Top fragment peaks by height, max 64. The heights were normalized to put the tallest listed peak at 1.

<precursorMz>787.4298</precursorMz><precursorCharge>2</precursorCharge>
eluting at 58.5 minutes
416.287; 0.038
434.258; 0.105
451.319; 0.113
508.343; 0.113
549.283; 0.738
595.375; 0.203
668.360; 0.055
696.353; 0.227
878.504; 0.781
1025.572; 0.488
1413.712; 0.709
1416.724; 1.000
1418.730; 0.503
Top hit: (tmtpro)-EDFPWSGK(tmtpro)
Probability correct: 99%
Modified residues: a TMTpro tag on the N-terminus and a TMTpro tag on K8 | Elemental formula: C61[13C]14H110N12[15N]4O20 | Theoretical neutral mass: 1572.8433 Da | Precursor error: +1.1 ppm | Backbone bonds with an ion: 6 of 7 | Protein match: ATP-dependent DNA helicase Q1 (RECQL, P46063) | Protein's organism: Homo sapiens | Measured neutral mass: 1572.845 Da | Stretches of unproven order: P4-W5
Interpreted peaks: 434.26 -> b1 | 451.32 -> y1 | 508.34 -> y2 | 549.28 -> b2 | 595.38 -> y3 | 668.36 -> a3 | 696.35 -> b3 | 878.50 -> y5 | 1025.57 -> y6

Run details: Source species: Homo sapiens. Experimental condition: run type: fraction series; extract: whole proteome (no phospho-enrichment); tmt channels: vehicle (DMSO) or ALK inhibitor (AL1), monoculture or coculture with fibroblasts, 4 replicates each; fraction: 16. Protease: trypsin. Instrument: Q Exactive.